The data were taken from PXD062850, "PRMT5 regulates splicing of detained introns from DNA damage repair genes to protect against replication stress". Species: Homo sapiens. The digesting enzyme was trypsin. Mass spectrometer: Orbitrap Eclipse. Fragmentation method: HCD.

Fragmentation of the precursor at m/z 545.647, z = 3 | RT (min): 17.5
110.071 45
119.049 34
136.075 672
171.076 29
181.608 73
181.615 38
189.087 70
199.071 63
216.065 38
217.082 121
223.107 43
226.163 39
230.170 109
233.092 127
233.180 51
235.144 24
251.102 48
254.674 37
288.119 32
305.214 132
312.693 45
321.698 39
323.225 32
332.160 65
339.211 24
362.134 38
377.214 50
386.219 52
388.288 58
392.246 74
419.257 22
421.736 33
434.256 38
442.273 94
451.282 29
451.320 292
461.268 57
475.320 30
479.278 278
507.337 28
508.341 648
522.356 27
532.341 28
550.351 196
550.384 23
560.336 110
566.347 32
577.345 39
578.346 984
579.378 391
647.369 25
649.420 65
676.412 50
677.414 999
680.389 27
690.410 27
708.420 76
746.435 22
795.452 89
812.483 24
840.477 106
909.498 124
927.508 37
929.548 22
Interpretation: [TMTpro]-HLSEALNDK[TMTpro] [strong]
PTMs: a TMTpro tag on the N-terminus and a TMTpro tag on K9; Intensity explained: 12%
Identified fragments: 110.071 imm(H) | 226.163 y1++ | 305.214 cleaved tag | 312.693 b3-H2O++ | 321.698 b3++ | 377.214 b4-H2O++ | 386.219 b4++ | 421.736 b5++ | 442.273 b1+ | 451.320 y1+ | 566.347 y2+ | 680.389 y3+